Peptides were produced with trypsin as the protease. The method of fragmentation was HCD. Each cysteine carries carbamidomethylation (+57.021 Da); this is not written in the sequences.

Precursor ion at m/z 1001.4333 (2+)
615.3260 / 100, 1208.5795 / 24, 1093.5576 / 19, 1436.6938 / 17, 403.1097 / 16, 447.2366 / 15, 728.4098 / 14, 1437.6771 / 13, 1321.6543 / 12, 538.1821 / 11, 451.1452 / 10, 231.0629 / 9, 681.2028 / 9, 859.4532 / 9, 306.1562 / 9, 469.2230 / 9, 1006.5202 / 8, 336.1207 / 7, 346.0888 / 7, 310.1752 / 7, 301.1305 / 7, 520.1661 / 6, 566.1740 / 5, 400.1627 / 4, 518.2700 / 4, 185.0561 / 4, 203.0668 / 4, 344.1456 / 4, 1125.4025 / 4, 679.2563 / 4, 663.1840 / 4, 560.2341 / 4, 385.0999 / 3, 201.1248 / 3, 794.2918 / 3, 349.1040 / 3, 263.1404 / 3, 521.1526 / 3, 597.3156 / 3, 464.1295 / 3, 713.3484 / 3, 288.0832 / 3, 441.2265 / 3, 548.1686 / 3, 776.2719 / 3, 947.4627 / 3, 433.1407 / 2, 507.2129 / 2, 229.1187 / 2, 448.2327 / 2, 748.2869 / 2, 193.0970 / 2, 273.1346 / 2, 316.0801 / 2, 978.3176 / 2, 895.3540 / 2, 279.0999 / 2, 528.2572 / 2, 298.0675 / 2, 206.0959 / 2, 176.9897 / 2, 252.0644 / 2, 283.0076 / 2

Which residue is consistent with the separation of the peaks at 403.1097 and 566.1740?
Difference 163.0643, in line with tyrosine (Y) (residue mass 163.0633).

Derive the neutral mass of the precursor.
Computed: 2000.852 Da. Method: (m/z − 1.00728) × 2.

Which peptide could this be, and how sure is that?
1. DDDGYDLDSFMIPAHYK, probability 99%

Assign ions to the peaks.
* 201.1248 = internal-DL-CO
* 203.0668 = a2
* 229.1187 = internal-DL
* 231.0629 = b2
* 273.1346 = internal-HY-CO
* 279.0999 = internal-YD
* 288.0832 = internal-DDG
* 301.1305 = internal-HY
* 306.1562 = internal-PAH
* 310.1752 = y2
* 336.1207 = internal-DGY
* 344.1456 = internal-DLD
* 346.0888 = b3
* 385.0999 = b4-H2O
* 403.1097 = b4
* 447.2366 = y3
* 451.1452 = internal-DDGY
* 469.2230 = internal-PAHY
* 507.2129 = internal-YDLD
* 518.2700 = y4
* 538.1821 = a5
* 548.1686 = b5-H2O
* 566.1740 = b5
* 615.3260 = y5
* 663.1840 = b6-H2O
* 681.2028 = b6
* 728.4098 = y6
* 776.2719 = b7-H2O
* 794.2918 = b7
* 859.4532 = y7
* 1006.5202 = y8
* 1093.5576 = y9
* 1125.4025 = b10-H2O
* 1208.5795 = y10
* 1321.6543 = y11
* 1436.6938 = y12

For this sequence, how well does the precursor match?
Referenced to the computed m/z of 1001.4304, the error is +2.9 ppm.

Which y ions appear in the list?
y2, y3, y4, y5, y6, y7, y8, y9, y10, y11 and y12.

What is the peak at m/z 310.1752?
That's y2 at m/z 310.1752, in other words the last 2 residues (YK), charge 1+.